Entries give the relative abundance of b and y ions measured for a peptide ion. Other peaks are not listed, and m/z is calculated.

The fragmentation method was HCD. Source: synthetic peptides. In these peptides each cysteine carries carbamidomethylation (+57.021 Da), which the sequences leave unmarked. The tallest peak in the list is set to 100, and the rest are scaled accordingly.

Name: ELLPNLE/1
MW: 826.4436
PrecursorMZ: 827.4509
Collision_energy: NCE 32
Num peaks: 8
243.134 20 b2
261.145 7 y2
356.218 2 b3
375.187 9 y3
472.240 100 y4
567.314 4 b5
585.324 10 y5
680.398 3 b6

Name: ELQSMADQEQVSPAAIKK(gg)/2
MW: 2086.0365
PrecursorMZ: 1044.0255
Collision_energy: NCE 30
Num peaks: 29
243.134 6 b2
261.156 36 y1
371.193 19 b3
389.251 98 y2
458.225 15 b4
502.335 34 y3
573.372 28 y4
589.265 7 b5
644.409 7 y5
660.302 7 b6
741.462 100 y6
775.329 8 b7
828.494 100 y7
858.933 5 y15^2
903.388 7 b8
913.951 6 b17^2
922.962 6 y16^2
927.562 26 y8
1032.430 10 b9
1055.621 23 y9
1160.489 5 b10
1184.663 24 y10
1259.557 8 b11
1312.722 16 y11
1346.589 3 b12
1427.749 24 y12
1498.786 32 y13
1629.827 7 y14
1716.859 11 y15

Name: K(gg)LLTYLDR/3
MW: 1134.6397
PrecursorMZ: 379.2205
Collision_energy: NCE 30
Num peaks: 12
175.119 66 y1
202.119 3 y3^2
283.650 4 y4^2
290.146 41 y2
334.174 2 y5^2
356.229 33 b2
403.230 100 y3
469.313 33 b3
566.293 75 y4
570.361 12 b4
667.341 98 y5
780.425 11 y6

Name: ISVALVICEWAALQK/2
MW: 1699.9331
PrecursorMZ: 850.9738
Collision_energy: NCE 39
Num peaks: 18
147.113 12 y1
201.123 43 b2
275.171 30 y2
300.192 28 b3
371.229 100 b4
388.255 42 y3
459.293 70 y4
484.313 18 b5
503.245 3 y8^2
530.330 43 y5
583.381 8 b6
716.409 30 y6
845.452 16 y7
1005.482 36 y8
1118.566 33 y9
1217.635 18 y10
1330.719 8 y11
1401.756 4 y12